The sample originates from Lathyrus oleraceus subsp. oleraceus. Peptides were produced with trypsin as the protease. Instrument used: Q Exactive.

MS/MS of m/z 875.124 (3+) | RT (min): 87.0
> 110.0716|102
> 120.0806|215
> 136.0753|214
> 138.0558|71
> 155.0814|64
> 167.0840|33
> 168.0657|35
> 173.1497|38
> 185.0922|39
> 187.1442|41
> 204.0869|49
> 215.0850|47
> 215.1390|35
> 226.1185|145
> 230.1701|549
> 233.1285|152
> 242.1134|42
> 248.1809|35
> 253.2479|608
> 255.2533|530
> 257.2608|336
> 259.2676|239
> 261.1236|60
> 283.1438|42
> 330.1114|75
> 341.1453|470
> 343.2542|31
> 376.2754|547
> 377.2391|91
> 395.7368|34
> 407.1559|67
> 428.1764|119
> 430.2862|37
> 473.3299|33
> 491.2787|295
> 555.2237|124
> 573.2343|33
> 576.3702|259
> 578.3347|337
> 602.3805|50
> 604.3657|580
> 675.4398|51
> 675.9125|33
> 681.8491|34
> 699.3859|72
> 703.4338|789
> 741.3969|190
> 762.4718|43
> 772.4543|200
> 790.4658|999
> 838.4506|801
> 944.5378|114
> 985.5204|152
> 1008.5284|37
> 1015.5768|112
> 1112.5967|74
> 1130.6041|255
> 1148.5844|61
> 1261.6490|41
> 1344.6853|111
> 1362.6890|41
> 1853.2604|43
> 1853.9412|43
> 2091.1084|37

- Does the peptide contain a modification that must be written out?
  Yes, it carries a TMT 6/10/11-plex tag on the N-terminus and a TMT 6/10/11-plex tag on K19.

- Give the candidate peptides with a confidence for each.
  #1 [TMT6plex]-FNIVSPGADMTIYFPYSDK[TMT6plex], 0.99

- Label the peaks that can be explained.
  120.0806,immonium F
136.0753,immonium Y
155.0814,internal PG
185.0922,internal SP
187.1442,internal TI-CO
215.1390,internal TI
226.1185,internal PGA
230.1701,whole tag
233.1285,internal PY-CO
242.1134,internal SPG
261.1236,internal PY
341.1453,internal PGAD
376.2754,y1
377.2391,b1
491.2787,b2
573.2343,internal PGADMT
576.3702,a3
578.3347,y3
604.3657,b3
675.4398,a4
703.4338,b4
741.3969,y4
762.4718,a5
772.4543,b5-H2O
790.4658,b5
838.4506,y5
944.5378,b7
985.5204,y6
1015.5768,b8
1112.5967,b9-H2O
1130.6041,b9
1148.5844,y7
1261.6490,b10
1344.6853,b11-H2O
1362.6890,b11

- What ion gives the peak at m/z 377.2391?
  mz=377.2391; ion=b1; description=the first residue (F), charge 1+

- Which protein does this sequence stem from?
  Sucrose synthase 2 (SUS2, O24301, Pisum sativum), residues 522 to 540 (other genes whose proteins hold it: 4).